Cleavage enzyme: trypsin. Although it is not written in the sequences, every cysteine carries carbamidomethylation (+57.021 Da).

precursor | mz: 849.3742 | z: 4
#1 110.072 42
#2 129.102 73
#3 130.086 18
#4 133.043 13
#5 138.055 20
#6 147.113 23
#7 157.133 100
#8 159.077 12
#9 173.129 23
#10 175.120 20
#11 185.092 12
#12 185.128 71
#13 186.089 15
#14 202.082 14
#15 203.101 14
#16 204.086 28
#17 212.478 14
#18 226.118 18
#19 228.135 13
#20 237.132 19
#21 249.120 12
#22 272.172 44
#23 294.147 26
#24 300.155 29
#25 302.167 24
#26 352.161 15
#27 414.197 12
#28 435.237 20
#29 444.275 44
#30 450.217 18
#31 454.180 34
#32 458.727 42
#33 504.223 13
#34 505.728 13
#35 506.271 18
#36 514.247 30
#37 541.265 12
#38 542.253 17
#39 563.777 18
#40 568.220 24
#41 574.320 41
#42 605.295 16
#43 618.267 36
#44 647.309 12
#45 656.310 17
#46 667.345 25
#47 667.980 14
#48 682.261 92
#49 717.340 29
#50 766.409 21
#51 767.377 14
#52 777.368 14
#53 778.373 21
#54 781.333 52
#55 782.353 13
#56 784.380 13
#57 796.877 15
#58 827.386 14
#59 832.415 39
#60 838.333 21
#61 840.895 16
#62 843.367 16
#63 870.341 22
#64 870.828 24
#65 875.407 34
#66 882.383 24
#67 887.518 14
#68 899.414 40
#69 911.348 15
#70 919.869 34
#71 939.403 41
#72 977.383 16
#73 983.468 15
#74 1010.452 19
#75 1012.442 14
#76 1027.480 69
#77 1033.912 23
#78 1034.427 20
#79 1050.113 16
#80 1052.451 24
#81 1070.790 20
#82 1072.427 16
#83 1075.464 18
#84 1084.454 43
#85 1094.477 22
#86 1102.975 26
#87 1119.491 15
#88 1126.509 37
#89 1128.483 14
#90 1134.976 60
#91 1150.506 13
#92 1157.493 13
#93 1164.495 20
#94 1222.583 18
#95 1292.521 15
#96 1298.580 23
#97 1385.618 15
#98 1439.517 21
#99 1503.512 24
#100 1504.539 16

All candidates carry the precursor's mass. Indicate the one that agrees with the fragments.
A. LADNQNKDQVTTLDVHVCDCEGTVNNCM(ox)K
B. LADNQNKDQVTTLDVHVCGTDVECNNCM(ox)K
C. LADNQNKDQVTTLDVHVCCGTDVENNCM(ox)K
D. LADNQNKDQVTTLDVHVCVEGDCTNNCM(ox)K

A, that is, LADNQNKDQVTTLDVHVCDCEGTVNNCM(ox)K.

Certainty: 0.99
Interpreted peaks:
110.072  H immonium
129.102  y1-18
130.086  y1-17
133.043  C(cam) immonium
147.113  y1
157.133  a2
159.077  internal GT
185.092  internal TT-18
185.128  b2
203.101  internal TT
228.135  internal QV
237.132  internal VH
294.147  y2
300.155  b3
352.161  internal DVH
414.197  b4
450.217  b8(2+)
454.180  y3
504.223  y4-64
505.728  b9-17(2+)
514.247  b9(2+)
542.253  b5
563.777  b10(2+)
568.220  y4
605.295  b11-18(2+)
618.267  y5-64
656.310  b6
682.261  y5
767.377  b7-17
781.333  y6
784.380  b7
838.333  y14-64(2+)
870.341  y14(2+)
875.407  y8-64
882.383  y7
899.414  b8
911.348  y15-17(2+)
919.869  y15(2+)
939.403  y8
977.383  y16(2+)
1010.452  b9-17
1027.480  b9
1033.912  y17(2+)
1052.451  y18-64(2+)
1070.790  y27(3+)
1084.454  y18(2+)
1094.477  y28(3+)
1102.975  y19-64(2+)
1134.976  y19(2+)
1298.580  b23-18(2+)
1503.512  y12